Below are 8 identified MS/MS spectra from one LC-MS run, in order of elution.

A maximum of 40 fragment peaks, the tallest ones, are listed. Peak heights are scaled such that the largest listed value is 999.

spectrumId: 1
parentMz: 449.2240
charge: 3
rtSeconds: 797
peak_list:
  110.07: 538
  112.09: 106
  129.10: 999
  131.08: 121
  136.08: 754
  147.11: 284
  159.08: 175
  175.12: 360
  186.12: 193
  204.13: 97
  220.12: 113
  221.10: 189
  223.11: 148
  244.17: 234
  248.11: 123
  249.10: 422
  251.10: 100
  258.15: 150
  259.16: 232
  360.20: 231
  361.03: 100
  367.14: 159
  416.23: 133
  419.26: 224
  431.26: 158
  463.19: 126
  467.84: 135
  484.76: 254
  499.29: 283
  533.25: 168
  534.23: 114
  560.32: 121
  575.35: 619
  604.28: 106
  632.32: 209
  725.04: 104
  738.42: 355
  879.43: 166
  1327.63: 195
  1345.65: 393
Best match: ENRDRDSIANR
How sure: strong
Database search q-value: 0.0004
Identified fragments: imm R-NH3 112.09, y1 175.12, y3 360.20, y7++ 416.23, y5 560.32

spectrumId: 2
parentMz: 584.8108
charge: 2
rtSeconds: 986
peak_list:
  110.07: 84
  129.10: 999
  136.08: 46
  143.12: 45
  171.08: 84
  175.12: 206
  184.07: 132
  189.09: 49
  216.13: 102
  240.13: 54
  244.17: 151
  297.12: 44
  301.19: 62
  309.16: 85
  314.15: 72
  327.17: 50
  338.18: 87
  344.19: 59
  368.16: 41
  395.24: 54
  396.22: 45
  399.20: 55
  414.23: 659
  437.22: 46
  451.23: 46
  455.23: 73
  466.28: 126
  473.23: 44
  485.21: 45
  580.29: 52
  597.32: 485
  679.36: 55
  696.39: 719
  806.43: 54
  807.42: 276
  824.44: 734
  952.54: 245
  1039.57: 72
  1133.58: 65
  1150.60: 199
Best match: ESKQVMKYR
How sure: very strong
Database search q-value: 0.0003
Identified fragments: imm Y 136.08, y1 175.12, a2 189.09, int. SK 216.13, b3-H2O 327.17, y2 338.18, int. SKQ 344.19, b4-H2O 455.23, y3 466.28, b4 473.23, y4-NH3 580.29, y4 597.32, y5-NH3 679.36, y5 696.39, y6-NH3 807.42, y6 824.44, y7 952.54, y8 1039.57

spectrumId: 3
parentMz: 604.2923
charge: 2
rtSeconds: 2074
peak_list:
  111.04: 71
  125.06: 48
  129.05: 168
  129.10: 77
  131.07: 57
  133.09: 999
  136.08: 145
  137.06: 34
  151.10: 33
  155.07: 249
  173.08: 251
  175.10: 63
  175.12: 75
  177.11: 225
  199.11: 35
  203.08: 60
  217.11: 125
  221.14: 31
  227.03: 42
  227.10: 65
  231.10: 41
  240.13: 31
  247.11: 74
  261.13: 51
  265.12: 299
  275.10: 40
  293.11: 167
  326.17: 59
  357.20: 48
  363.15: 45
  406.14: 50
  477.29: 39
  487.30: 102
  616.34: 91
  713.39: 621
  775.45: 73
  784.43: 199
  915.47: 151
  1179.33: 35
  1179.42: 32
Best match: EYMAPEVVNR
How sure: very strong
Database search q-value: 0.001
Identified fragments: imm Y 136.08, y1 175.12, a2 265.12, b2-H2O 275.10, b2 293.11, int. PEV 326.17, y6++ 357.20, b3-H2O 406.14, y4 487.30, y5 616.34, y6 713.39, y7 784.43, y8 915.47

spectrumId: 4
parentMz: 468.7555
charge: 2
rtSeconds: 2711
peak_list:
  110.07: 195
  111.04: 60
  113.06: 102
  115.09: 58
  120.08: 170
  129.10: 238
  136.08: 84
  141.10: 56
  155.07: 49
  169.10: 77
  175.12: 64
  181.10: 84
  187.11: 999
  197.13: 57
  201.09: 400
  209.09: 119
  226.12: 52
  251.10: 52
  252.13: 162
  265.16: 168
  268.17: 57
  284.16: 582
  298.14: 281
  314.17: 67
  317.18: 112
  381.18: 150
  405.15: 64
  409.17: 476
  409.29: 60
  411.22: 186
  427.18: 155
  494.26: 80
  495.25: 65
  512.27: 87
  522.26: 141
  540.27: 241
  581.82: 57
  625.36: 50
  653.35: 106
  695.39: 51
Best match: EPAEILPPA
How sure: very strong
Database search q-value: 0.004
Identified fragments: y2-H2O 169.10, y2 187.11, int. AE 201.09, b2-H2O 209.09, y3 284.16, b3 298.14, int. AEI 314.17, b4-H2O 409.17, int. PAEI 411.22, b4 427.18, a5 512.27, b5-H2O 522.26, b5 540.27, a6 625.36, b6 653.35

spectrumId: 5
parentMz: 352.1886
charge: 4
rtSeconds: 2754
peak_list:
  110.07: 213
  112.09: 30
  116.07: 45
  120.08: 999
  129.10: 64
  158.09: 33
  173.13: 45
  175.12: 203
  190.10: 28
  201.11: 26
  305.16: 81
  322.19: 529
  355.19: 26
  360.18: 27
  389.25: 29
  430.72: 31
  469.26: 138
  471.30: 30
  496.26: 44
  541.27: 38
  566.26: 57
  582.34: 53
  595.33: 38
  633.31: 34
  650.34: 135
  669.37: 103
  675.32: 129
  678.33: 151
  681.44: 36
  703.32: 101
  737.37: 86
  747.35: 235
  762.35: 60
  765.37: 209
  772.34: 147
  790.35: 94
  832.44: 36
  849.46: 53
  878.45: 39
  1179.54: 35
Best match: NVRETHSLFFR
How sure: very strong
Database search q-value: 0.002
Identified fragments: imm H 110.07, imm R-NH3 112.09, imm F 120.08, y1-NH3 158.09, y1 175.12, y2-NH3 305.16, y2 322.19, b6-H2O++ 360.18, y3 469.26, y4 582.34, y5 669.37, b6 737.37

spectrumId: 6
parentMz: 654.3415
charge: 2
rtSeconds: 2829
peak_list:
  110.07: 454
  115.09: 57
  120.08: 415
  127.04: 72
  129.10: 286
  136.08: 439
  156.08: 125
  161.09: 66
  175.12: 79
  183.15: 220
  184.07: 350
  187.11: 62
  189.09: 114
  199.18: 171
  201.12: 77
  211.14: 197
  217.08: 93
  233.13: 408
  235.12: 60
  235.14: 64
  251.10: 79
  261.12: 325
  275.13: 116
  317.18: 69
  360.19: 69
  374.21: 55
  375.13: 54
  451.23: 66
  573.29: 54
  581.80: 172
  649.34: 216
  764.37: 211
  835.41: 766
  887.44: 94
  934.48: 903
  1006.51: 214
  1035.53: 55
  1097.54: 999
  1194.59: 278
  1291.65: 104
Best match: LPYVADRQGFAA
How sure: very strong
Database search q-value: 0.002
Identified fragments: imm F 120.08, imm Y 136.08, y2 161.09, a2 183.15, b2 211.14, int. PY-CO 233.13, int. PY 261.12, int. PYV 360.19, b3 374.21, y6 649.34, y7 764.37, y8 835.41, y9 934.48, y10 1097.54, y11 1194.59

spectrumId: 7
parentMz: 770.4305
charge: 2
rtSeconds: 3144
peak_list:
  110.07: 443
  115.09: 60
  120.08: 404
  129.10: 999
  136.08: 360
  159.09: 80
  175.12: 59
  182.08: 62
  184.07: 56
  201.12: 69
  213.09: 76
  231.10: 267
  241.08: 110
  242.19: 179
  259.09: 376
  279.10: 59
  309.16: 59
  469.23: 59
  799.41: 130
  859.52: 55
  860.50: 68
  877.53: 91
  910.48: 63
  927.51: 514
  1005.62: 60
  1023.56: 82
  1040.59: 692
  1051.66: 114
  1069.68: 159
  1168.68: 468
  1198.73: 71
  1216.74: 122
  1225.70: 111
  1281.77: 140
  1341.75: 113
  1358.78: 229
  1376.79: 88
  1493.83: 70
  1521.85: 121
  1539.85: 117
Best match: EELKIKRSLFNY
How sure: very strong
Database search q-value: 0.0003
Identified fragments: imm F 120.08, imm Y 136.08, y1 182.08, int. SL 201.12, a2 231.10, b2-H2O 241.08, int. LK 242.19, b2 259.09, y2-NH3 279.10, y6 799.41, y7-NH3 910.48, y7 927.51, y8-NH3 1023.56, y8 1040.59, y9 1168.68, y10 1281.77, b11-NH3 1341.75, b11 1358.78, p 1539.85

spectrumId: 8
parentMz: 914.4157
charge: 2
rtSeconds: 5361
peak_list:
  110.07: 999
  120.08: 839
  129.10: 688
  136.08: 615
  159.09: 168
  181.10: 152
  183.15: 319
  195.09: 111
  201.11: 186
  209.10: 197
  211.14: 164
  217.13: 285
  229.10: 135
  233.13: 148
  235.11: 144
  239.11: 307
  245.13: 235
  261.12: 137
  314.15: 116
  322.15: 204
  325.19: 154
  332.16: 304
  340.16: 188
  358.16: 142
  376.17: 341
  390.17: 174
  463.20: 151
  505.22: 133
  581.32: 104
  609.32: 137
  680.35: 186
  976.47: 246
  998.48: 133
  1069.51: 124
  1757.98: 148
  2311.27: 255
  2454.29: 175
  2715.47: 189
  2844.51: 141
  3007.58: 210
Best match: MPFSPYEPLNFHAMF
How sure: strong
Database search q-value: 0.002
Identified fragments: imm H 110.07, imm F 120.08, imm Y 136.08, a2 201.11, b2 229.10, int. PFS-H2O 314.15, int. PLN 325.19, int. PFS 332.16, b3-H2O 358.16, b3 376.17, int. PYE 390.17, b4 463.20, y4 505.22, int. PLNFH 609.32, int. PLNFHA 680.35, y8 976.47

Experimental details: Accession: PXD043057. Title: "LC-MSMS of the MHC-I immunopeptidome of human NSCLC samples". Sample from Homo sapiens. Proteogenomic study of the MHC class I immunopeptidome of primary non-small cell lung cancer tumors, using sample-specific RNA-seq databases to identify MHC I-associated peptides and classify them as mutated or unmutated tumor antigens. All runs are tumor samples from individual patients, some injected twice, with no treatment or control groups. Conditions of this sample: material: lung tumor tissue; clinical group: non-small cell lung carcinoma; extract: MHC class I immunoprecipitation (W6/32), eluted peptides. The peptides went into the measurement without being digested by a protease. Measured on orbitrap.